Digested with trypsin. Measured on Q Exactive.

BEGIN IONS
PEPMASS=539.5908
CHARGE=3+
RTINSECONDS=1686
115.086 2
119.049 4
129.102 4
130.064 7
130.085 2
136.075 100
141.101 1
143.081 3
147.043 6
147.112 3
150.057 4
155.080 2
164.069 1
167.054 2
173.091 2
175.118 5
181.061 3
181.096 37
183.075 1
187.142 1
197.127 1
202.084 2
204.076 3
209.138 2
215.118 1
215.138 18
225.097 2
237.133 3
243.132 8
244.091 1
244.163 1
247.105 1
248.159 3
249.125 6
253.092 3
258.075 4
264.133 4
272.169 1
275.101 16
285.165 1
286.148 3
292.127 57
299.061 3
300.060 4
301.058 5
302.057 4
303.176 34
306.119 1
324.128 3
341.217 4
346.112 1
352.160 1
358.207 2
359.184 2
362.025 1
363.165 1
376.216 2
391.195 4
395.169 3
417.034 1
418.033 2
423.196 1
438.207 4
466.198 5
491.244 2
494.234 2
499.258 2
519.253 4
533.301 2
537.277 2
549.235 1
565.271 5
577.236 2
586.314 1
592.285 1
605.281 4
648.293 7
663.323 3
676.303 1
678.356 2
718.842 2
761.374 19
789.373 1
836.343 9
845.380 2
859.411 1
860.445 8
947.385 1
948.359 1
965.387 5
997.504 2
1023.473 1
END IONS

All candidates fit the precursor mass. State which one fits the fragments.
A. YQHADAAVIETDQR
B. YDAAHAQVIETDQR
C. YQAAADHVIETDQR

Choice C, YQAAADHVIETDQR. The matched b and y ions number 8 for A, 6 for B and 12 for C.

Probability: 99%
Ion assignments: 115.09 is AA-28 internal; 136.08 is imm Y; 143.08 is AA internal; 175.12 is y_1; 209.14 is HV-28 internal; 215.14 is IE-28 internal; 225.10 is DH-28 internal; 237.13 is HV internal; 243.13 is IE internal; 244.09 is DQ internal; 253.09 is DH internal; 264.13 is a_2; 275.10 is b_2-17; 285.17 is y_2-18; 286.15 is y_2-17; 292.13 is b_2; 303.18 is y_2; 324.13 is ADH internal; 352.16 is DHV internal; 363.17 is b_3; 423.20 is ADHV internal; 499.26 is y_8^2; 519.25 is y_4; 592.29 is y_10^2; 648.29 is y_5; 663.32 is y_12^2; 718.84 is y_13-17^2; 761.37 is y_6; 860.45 is y_7; 997.50 is y_8